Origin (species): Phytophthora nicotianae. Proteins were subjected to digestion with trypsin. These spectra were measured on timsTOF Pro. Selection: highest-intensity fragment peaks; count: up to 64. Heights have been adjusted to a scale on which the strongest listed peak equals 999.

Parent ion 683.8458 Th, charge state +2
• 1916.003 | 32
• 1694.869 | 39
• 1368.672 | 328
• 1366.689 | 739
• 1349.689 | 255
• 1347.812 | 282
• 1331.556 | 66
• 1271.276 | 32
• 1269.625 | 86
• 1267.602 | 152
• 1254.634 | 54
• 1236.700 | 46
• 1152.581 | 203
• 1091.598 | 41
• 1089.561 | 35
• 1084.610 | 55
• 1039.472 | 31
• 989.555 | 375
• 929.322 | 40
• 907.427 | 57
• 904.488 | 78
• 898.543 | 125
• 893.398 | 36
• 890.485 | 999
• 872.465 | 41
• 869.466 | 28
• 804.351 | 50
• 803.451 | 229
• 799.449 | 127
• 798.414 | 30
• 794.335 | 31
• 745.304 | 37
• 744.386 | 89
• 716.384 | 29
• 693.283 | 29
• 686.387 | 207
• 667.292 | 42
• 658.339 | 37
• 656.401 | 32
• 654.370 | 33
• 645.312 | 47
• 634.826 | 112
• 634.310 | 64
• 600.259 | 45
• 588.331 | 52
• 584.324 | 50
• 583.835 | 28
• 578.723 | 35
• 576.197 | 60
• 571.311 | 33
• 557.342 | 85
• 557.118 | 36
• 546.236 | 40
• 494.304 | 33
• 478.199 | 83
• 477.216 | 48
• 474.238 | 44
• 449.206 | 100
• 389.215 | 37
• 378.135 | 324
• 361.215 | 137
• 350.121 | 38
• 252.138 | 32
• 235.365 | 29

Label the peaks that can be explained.
361.215	y3
378.135	b3
634.310	y11^2
656.401	y6-18
693.283	b6
803.451	y7
872.465	y8-18
890.485	y8
893.398	b8
989.555	y9
1152.581	y10
1267.602	y11
1366.689	prec

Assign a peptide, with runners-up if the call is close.
* VDM[+31.9898]VSESLIDVK (90%)

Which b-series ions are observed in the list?
b3, b6 and b8.